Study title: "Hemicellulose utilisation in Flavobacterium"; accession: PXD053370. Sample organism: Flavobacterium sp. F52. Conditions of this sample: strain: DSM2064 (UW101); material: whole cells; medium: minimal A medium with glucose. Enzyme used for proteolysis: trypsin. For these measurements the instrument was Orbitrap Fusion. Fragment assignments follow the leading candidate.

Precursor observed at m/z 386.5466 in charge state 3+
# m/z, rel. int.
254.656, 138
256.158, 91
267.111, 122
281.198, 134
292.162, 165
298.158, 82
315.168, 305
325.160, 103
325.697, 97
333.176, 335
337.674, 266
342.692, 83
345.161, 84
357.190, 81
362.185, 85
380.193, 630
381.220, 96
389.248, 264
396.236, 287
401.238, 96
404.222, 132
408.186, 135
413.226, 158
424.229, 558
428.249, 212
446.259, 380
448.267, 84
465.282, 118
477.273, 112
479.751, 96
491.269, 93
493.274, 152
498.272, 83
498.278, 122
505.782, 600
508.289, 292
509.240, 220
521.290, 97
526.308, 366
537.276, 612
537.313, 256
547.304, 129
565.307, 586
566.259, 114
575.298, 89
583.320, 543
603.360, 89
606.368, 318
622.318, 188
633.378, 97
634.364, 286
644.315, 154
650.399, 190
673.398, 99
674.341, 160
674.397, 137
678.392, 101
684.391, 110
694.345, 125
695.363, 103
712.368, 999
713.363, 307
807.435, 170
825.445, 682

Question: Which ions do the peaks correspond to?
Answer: y(3) = 333.176, y(4) = 446.259, y(5) = 583.320, y(5)²⁺ = 292.162, y(7) = 825.445, y(7)²⁺ = 413.226, y(8)²⁺ = 477.273, y(9)²⁺ = 505.782, y(3)-H2O = 315.168, y(4)-H2O = 428.249, y(5)-H2O = 565.307, y(6)-H2O = 694.345, y(7)-H2O = 807.435, int LEH = 380.193, int LEHI = 493.274, int KLEH = 508.289

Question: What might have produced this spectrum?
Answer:
#1 FGKLEHIEGK (99%)

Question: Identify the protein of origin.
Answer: Acriflavin resistance protein (NU08_0840, A0A444W2T2, Flavobacterium anhuiense), residues 488 to 497 (shared; other genes: 1).